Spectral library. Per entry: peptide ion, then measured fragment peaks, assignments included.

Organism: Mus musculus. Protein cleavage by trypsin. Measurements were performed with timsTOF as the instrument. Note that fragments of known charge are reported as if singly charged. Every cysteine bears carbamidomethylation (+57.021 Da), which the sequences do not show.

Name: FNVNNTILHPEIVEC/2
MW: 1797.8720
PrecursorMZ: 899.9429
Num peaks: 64
129.0662 7
129.1024 14
133.0432 34 Imm-C(cam)
136.0755 18
138.0553 9
143.1181 10
152.0571 7
159.0914 8
162.0218 11
171.1128 9
175.1193 22
179.0485 65 y1
181.0606 13
186.1236 8 internal NV-CO
197.1287 7 internal TI-H2O
201.1236 16 internal VE-CO
214.1191 9 internal NV
215.1387 7 internal TI
217.0980 19
227.1023 11 internal PE
229.1180 12 internal VE
234.1241 11 a2
240.1347 10
245.0931 13 b2-NH3
262.1187 100 b2
280.1099 11
290.0807 72 y2-H2O
303.1493 7
308.0898 14 y2
331.1428 32
340.1869 11 internal PEI
361.1882 12 b3
407.1573 9 y3
425.2074 8
439.2557 6 internal PEIV
561.3008 12
648.3338 6
649.3356 10
673.2972 6 b6-NH3
693.3691 10
746.3391 28 y6
865.3859 7 y7-H2O
883.4029 16 y7
931.4637 32
932.4673 78
996.4850 10 y8
1003.5066 42
1036.5233 9 b9-NH3
1053.5475 21 b9
1109.5717 7 y9
1118.5289 24
1131.6293 6
1233.5437 9
1234.5647 10
1279.6521 10 b11
1320.5876 47
1324.6600 13 y11
1375.7039 8 b12-NH3
1392.7169 16 b12
1438.7000 27 y12
1467.6630 24
1491.7980 15 b13
1537.7618 12 y13
1799.8702 32
Conf.: 99%

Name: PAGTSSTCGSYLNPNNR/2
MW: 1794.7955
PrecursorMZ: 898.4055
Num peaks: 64
129.1026 17
136.0617 3
136.0758 6 Imm-Y
141.1024 22 a2
147.1128 3
152.0568 11
159.0766 3 internal GT
169.0972 23 b2
175.1190 12 y1
183.1492 3
212.1025 4 internal NP
215.1024 3
221.0924 3
226.1186 22 b3
230.1140 2 internal AGT
272.1264 3
282.1420 8
289.1634 4 y2
292.1290 4
299.1712 6 a4
309.1554 12 b4-H2O
327.1661 16 b4
378.1775 3
396.1884 9 b5-H2O
397.2048 2
414.1994 5 b5
465.2108 3
482.2560 3
483.2268 16
500.2578 100 y4
549.2600 3
566.2559 7
584.2698 5 b7-H2O
597.2809 7 y5-NH3
607.3467 14
614.3007 47 y5
727.3875 22 y6
746.0219 3
746.3501 3
793.7129 7
798.4566 5
885.4345 3
890.4376 25
977.4807 14 y8
1034.5037 36 y9
1051.4182 3 b11-H2O
1177.5026 2 y10-NH3
1182.5052 6 b12
1194.5349 44 y10
1201.5519 3
1278.5513 5 b13-H2O
1295.5856 19 y11
1296.5695 25
1316.5774 3
1382.6151 40 y12
1452.6201 2 y13-NH3
1469.6461 40 y13
1570.7012 9 y14
1627.7142 22 y15
1698.7706 7
1720.7504 5
1759.7743 14
1777.7837 18
1795.8126 88 precursor
Conf.: 99%